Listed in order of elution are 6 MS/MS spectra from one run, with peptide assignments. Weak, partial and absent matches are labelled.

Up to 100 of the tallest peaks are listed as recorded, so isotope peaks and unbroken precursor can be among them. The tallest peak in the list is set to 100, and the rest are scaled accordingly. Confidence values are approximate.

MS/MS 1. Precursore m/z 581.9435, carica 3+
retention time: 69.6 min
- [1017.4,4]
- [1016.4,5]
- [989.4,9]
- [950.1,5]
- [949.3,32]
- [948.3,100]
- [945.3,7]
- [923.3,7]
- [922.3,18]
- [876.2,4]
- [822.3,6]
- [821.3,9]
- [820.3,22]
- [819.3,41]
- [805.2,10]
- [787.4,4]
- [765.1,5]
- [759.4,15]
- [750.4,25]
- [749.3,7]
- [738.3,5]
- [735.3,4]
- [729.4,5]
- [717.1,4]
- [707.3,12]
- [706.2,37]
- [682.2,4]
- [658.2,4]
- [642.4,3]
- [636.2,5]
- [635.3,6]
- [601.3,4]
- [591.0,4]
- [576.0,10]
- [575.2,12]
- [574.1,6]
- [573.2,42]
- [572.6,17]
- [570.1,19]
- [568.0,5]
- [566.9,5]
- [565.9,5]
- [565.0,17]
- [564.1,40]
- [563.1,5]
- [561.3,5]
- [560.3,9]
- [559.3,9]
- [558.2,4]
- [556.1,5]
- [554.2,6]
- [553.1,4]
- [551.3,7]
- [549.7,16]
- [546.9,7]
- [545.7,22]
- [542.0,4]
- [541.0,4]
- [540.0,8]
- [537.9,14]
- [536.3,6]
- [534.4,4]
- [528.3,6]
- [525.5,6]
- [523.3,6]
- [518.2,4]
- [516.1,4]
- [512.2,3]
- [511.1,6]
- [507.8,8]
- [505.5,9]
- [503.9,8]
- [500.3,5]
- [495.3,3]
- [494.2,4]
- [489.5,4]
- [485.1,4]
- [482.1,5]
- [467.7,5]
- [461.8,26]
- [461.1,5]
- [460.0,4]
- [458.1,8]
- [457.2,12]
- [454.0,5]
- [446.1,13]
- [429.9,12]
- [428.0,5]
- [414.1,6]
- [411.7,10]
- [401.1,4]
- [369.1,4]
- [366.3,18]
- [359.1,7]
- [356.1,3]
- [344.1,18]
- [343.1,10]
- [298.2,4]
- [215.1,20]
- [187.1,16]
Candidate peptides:
1) LLAYNC(cam)SPSFNW(ox)QK (confidence 35%)
Measured neutral mass: 1742.809 Da
Identified fragments: 298.2 = b3, 411.7 = b7^2, 461.8 = y7^2, 503.9 = b9^2, 505.5 = y8^2, 573.2 = y4-H2O, 575.2 = b5, 738.3 = y5, 750.4 = y12-H2O^2, 759.4 = y12^2, 922.3 = y7, 923.3 = y7 isotope

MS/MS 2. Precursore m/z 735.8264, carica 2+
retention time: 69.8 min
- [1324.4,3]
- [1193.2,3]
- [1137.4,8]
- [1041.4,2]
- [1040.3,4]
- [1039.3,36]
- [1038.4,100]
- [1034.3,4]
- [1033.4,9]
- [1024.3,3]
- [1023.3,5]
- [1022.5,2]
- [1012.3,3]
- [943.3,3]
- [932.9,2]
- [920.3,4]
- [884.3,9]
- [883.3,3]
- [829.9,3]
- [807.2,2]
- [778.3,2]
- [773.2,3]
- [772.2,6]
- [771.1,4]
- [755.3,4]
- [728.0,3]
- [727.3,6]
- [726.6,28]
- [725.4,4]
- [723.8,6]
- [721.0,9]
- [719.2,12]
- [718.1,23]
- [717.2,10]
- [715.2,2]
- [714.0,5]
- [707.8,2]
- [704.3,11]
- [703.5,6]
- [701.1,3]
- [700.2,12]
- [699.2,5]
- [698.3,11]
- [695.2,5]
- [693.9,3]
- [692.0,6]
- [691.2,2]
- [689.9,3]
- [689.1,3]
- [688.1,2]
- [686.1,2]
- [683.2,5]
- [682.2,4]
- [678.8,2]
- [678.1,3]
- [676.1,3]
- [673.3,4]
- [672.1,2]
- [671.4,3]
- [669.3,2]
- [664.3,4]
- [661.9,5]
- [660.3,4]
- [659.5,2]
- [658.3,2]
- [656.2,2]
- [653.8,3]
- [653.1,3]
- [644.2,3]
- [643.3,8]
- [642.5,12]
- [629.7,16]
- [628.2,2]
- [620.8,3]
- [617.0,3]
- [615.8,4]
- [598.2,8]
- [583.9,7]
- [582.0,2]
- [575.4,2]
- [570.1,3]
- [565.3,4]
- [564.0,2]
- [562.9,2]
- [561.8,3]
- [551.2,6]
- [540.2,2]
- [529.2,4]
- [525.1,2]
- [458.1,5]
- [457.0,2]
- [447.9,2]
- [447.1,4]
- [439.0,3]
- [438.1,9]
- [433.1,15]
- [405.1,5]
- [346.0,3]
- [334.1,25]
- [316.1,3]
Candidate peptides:
1) DAM(ox)VPM(diox)GGLLC(cam)MK (confidence 85%)
Mass error: -0.3 ppm
Measured neutral mass: 1469.638 Da
Order taken from the database: D1-M3, P5-M6, C11-M12
Identified fragments: 316.1 = b3-H2O, 334.1 = b3, 405.1 = a4, 433.1 = b4, 438.1 = y3, 439.0 = y3 isotope, 551.2 = y4, 664.3 = y5, 704.3 = y6-NH3, 726.6 = p-H2O^2, 778.3 = y7, 807.2 = b8, 920.3 = b9, 1033.4 = b10, 1034.3 = b10 isotope, 1038.4 = y9, 1039.3 = y9 isotope, 1137.4 = y10, 1324.4 = b12

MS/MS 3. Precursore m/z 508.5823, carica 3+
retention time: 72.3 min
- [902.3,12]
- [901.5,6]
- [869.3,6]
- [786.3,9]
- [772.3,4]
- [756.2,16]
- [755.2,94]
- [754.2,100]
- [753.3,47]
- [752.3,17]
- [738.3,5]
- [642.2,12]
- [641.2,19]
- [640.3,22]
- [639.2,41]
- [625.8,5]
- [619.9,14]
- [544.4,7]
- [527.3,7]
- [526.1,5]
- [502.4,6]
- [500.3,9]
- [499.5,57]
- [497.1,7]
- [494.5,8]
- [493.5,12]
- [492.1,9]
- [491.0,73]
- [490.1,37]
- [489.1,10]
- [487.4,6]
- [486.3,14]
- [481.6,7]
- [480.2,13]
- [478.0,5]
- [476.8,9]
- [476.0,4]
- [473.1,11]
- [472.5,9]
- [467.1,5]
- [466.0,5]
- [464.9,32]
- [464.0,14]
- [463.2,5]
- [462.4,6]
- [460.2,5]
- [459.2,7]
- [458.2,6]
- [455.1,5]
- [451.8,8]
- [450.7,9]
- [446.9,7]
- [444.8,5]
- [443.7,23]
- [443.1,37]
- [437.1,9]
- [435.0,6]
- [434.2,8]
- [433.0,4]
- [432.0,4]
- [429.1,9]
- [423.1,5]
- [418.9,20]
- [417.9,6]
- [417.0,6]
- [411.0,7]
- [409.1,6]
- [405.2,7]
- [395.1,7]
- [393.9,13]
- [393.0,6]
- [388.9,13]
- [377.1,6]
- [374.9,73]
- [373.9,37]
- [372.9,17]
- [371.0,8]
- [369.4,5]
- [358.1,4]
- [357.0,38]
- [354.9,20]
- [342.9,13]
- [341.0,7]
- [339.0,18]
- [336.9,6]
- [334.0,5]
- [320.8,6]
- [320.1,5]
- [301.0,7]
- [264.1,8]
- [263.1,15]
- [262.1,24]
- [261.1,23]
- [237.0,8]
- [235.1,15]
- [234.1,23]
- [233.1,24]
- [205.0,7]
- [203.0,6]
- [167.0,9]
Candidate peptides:
1) SRDDLQAVM(diox)AMVR (confidence 25%)
2) SRDDLQAVMAM(diox)VR (confidence 15%)
The site of the modification is ambiguous.
Measured neutral mass: 1522.725 Da
Identified fragments under the best match: 393.9 = b7^2, 443.1 = b8^2, 639.2 = y5, 640.3 = y5 isotope, 738.3 = y6, 786.3 = b7

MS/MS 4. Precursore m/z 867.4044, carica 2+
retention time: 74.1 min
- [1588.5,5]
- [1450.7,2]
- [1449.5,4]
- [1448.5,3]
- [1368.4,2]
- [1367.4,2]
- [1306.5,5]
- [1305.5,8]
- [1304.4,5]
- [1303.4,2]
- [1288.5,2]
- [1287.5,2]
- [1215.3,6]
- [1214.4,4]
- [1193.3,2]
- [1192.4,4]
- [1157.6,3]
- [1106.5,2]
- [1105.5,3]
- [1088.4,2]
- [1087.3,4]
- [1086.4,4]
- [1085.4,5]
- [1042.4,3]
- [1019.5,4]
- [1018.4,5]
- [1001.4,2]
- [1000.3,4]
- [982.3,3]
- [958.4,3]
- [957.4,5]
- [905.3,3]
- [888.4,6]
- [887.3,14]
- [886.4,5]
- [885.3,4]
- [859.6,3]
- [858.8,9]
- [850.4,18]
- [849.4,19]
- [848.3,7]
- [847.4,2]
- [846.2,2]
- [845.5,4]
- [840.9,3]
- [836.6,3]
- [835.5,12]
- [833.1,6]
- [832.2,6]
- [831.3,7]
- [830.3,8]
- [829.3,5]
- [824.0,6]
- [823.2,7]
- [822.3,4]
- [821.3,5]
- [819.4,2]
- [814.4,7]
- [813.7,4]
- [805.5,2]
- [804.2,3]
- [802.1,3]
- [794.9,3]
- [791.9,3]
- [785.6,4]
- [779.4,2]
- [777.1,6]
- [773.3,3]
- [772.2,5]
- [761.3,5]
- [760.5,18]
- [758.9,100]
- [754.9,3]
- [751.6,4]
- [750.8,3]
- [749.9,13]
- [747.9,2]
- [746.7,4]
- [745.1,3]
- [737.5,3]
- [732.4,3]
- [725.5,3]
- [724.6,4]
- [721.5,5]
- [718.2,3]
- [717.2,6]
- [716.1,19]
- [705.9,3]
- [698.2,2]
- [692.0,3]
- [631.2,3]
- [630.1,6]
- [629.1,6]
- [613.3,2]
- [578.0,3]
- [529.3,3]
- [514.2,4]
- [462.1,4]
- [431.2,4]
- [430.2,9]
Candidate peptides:
1) TIASFQQ(deam)QLSDM(ox)GYK (confidence 50%)
2) TIASFQ(deam)QQLSDM(ox)GYK (confidence 35%)
3) TIASFQQQ(deam)LSDM(ox)GYK (confidence 10%)
The site of the modification is ambiguous.
Measured neutral mass: 1732.794 Da
Identified fragments under the best match: 514.2 = y4, 629.1 = y5, 698.2 = y6-H2O, 716.1 = y6, 717.2 = y6 isotope, 758.9 = b7-H2O, 760.5 = y13^2, 829.3 = y7, 887.3 = b8-H2O, 905.3 = b8, 957.4 = y8, 958.4 = y8 isotope, 1000.3 = b9-H2O, 1018.4 = b9, 1019.5 = b9 isotope, 1105.5 = b10, 1106.5 = b10 isotope, 1214.4 = y10, 1367.4 = b12, 1368.4 = b12 isotope, 1448.5 = y12

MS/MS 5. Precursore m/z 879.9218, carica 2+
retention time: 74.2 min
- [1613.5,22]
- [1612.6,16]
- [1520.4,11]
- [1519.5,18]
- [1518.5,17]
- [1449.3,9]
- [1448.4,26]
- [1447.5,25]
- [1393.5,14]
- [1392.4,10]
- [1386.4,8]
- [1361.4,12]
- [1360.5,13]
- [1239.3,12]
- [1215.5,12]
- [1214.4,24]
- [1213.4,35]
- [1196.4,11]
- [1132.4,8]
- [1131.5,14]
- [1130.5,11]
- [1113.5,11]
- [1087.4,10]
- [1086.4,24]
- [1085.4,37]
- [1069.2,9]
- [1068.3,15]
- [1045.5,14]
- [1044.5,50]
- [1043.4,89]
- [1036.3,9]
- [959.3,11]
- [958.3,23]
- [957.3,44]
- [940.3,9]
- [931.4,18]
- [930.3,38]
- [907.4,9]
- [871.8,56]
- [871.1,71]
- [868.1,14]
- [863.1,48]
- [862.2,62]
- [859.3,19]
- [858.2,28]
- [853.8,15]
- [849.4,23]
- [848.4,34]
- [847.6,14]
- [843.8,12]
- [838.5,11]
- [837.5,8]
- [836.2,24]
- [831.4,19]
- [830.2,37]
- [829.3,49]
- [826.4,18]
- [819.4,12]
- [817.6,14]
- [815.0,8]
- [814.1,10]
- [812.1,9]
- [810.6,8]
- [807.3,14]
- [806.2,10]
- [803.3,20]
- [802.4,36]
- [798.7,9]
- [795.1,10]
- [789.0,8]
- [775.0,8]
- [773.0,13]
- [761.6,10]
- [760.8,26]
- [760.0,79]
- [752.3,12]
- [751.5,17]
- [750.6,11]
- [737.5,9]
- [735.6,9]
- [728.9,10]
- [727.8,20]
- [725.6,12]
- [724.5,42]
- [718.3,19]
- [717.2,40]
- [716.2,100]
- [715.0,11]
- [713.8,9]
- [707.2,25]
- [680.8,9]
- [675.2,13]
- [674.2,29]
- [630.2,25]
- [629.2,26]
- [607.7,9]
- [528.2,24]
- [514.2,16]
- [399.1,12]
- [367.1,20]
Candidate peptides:
1) (+26)-TIASFQQQLSDM(ox)GYK (confidence 85%)
Mass error: -0.2 ppm
Measured neutral mass: 1757.829 Da
Order taken from the database: T1-I2, G13-Y14
Identified fragments: 367.1 = y3, 399.1 = b4, 514.2 = y4, 528.2 = b5-H2O, 629.2 = y5, 674.2 = b6, 675.2 = b6 isotope, 680.8 = y11^2, 716.2 = y6, 717.2 = y6 isotope, 724.5 = y12^2, 760.0 = y13^2, 802.4 = b7, 803.3 = b7 isotope, 829.3 = y7, 871.1 = p-H2O^2, 871.8 = p-NH3^2, 930.3 = b8, 931.4 = b8 isotope, 940.3 = y8-NH3, 957.3 = y8, 958.3 = y8 isotope, 1043.4 = b9, 1044.5 = b9 isotope, 1068.3 = y9-NH3, 1069.2 = y9-NH3 isotope, 1085.4 = y9, 1086.4 = y9 isotope, 1113.5 = b10-NH3, 1130.5 = b10, 1196.4 = y10-NH3, 1213.4 = y10, 1214.4 = y10 isotope, 1360.5 = y11, 1361.4 = y11 isotope, 1447.5 = y12, 1448.4 = y12 isotope, 1518.5 = y13, 1519.5 = y13 isotope, 1612.6 = b14

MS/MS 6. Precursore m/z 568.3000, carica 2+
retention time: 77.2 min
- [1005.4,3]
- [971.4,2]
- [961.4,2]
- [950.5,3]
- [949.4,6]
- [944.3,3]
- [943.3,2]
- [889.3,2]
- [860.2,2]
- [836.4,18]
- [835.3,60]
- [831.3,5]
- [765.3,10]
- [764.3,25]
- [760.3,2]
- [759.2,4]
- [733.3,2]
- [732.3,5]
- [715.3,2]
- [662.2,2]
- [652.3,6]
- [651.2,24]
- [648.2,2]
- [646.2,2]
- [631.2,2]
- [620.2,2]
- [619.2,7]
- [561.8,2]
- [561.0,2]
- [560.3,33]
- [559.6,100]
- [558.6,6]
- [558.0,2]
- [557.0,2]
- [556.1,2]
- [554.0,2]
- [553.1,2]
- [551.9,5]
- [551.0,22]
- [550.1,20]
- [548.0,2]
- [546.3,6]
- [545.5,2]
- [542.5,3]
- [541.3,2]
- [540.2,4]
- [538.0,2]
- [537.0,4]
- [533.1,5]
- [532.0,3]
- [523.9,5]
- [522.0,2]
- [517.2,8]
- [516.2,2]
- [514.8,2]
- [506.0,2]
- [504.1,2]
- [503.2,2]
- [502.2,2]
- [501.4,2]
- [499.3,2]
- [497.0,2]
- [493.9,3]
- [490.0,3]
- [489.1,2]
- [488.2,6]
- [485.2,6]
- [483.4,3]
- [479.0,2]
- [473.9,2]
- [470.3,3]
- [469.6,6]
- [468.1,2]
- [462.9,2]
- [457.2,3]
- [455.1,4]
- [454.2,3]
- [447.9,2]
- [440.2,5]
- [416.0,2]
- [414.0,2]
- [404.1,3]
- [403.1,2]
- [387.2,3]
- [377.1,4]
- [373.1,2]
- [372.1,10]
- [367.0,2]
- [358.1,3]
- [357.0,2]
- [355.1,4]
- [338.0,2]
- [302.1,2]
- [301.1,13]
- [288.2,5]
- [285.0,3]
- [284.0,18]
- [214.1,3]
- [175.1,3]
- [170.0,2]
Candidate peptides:
1) WNAIM(diox)TVLR (confidence 90%)
Mass error: -0.1 ppm
Measured neutral mass: 1134.585 Da
Order taken from the database: none
Identified fragments: 175.1 = y1, 284.0 = b2-NH3, 288.2 = y2, 301.1 = b2, 355.1 = b3-NH3, 372.1 = b3, 373.1 = b3 isotope, 387.2 = y3, 468.1 = b4-NH3, 485.2 = b4, 488.2 = y4, 489.1 = y4 isotope, 559.6 = p-H2O^2, 560.3 = p-NH3^2, 651.2 = y5, 652.3 = y5 isotope, 764.3 = y6, 765.3 = y6 isotope, 831.3 = b7-NH3, 835.3 = y7, 836.4 = y7 isotope, 944.3 = b8-NH3, 949.4 = y8, 950.5 = y8 isotope

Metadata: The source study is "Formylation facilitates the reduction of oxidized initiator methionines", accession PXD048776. Source species: Escherichia coli. The digestion used trypsin. MS/MS fragmentation: CID. The fragment scans are low resolution (about ±0.5 m/z).